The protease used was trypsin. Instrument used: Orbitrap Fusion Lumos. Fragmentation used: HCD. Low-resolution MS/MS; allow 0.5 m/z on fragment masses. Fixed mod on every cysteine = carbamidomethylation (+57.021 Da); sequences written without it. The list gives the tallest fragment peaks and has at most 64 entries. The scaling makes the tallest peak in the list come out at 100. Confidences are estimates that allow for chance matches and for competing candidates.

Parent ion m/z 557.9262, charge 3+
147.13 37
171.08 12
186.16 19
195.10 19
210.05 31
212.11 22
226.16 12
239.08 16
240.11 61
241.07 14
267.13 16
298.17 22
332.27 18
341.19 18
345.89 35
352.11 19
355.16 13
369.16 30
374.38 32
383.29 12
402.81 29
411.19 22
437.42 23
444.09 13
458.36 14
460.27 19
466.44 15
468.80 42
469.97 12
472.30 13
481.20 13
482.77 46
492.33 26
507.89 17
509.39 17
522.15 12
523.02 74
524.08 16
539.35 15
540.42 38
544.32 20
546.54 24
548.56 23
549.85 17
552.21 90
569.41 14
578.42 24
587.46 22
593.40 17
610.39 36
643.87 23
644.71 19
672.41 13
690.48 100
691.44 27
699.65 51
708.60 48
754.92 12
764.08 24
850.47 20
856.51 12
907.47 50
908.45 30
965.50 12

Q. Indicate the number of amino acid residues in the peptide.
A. Its length is 14 residues.

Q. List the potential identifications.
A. QQELEHGCPTCGKK [very strong, 99%]

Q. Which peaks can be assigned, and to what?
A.
147.13  y1
239.08  b2-H2O
240.11  b2-NH3
332.27  y3
345.89  y6 2+
369.16  b3-NH3
383.29  b6 2+
481.20  b4-H2O
482.77  b8-H2O 2+
492.33  y4
523.02  y9 2+
540.42  b9 2+
552.21  precursor-H2O 3+
587.46  y10 2+
593.40  y5
610.39  b5-H2O
643.87  y11 2+
672.41  y6-H2O
690.48  y6
691.44  y6 isotope
699.65  b12 2+
708.60  y12 2+
850.47  y7
907.47  y8
908.45  y8 isotope